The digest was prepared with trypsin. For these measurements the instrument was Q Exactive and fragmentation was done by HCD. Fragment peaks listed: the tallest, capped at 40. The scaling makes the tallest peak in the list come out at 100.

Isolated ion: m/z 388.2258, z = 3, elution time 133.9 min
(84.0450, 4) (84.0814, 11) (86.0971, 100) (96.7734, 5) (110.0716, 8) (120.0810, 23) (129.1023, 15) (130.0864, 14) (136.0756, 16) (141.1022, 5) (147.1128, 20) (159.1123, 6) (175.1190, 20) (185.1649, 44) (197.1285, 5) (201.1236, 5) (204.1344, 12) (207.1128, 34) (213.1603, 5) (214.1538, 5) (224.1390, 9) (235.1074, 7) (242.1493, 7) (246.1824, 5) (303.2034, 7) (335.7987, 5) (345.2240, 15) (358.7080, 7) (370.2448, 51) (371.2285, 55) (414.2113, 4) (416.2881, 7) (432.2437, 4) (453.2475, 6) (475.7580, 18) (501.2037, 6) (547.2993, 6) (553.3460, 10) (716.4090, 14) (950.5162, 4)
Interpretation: LVSFYH[+57.0215]LVK (confidence 35%)
Identified fragments:
m/z 84.0814: immonium K-NH3
m/z 86.0971: immonium L/I
m/z 110.0716: immonium H
m/z 120.0810: immonium F
m/z 129.1023: y(1)-H2O
m/z 130.0864: y(1)-NH3
m/z 136.0756: immonium Y
m/z 147.1128: y(1)
m/z 185.1649: a(2)
m/z 207.1128: int(SF-CO)
m/z 213.1603: b(2)
m/z 235.1074: int(SF)
m/z 246.1824: y(2)
m/z 358.7080: y(5)++
m/z 432.2437: y(6)++
m/z 475.7580: y(7)++
m/z 553.3460: y(4)
m/z 716.4090: y(5)
m/z 950.5162: y(7)